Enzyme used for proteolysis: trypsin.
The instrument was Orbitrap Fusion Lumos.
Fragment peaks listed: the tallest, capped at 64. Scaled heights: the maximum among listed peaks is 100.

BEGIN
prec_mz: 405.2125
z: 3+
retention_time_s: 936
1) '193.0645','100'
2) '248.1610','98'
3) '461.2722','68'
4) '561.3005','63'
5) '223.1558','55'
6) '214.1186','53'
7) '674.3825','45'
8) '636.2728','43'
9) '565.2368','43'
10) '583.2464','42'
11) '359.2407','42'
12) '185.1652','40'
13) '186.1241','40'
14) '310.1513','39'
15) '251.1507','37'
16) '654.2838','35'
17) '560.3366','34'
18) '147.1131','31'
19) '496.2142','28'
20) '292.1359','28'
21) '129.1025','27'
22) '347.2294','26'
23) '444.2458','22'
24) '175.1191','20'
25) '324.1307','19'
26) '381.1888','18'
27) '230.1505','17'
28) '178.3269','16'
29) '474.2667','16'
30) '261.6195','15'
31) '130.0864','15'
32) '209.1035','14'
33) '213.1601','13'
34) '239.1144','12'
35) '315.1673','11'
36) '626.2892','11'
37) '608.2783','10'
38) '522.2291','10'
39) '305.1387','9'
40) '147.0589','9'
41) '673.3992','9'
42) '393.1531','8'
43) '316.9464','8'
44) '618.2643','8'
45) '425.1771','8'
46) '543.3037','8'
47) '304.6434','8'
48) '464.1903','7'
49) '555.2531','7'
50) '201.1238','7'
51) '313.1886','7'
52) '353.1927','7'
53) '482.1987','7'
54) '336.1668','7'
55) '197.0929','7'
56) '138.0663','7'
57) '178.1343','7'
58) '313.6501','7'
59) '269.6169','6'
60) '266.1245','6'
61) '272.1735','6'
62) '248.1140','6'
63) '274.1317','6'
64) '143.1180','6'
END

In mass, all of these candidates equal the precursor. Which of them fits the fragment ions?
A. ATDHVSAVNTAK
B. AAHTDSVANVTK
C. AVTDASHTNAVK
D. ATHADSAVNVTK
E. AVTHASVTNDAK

D, ATHADSAVNVTK. Matching the b and y ions to the spectrum gives 2 for A, 7 for B, 1 for C, 10 for D and 1 for E.

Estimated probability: 99%
Matched peaks: {"248.1610": "y2", "461.2722": "y4", "214.1186": "internal VN", "636.2728": "b7-H2O", "565.2368": "b6-H2O", "583.2464": "b6", "186.1241": "internal VN-CO", "310.1513": "b3", "654.2838": "b7", "560.3366": "y5", "147.1131": "y1", "496.2142": "b5", "129.1025": "y1-H2O", "347.2294": "y3", "444.2458": "y4-NH3", "324.1307": "internal HAD", "381.1888": "b4", "230.1505": "y2-H2O", "130.0864": "y1-NH3", "209.1035": "internal HA", "239.1144": "internal TH", "315.1673": "internal NVT", "626.2892": "a7", "425.1771": "internal THAD", "555.2531": "a6", "201.1238": "internal VT", "313.1886": "internal VNV", "353.1927": "a4"}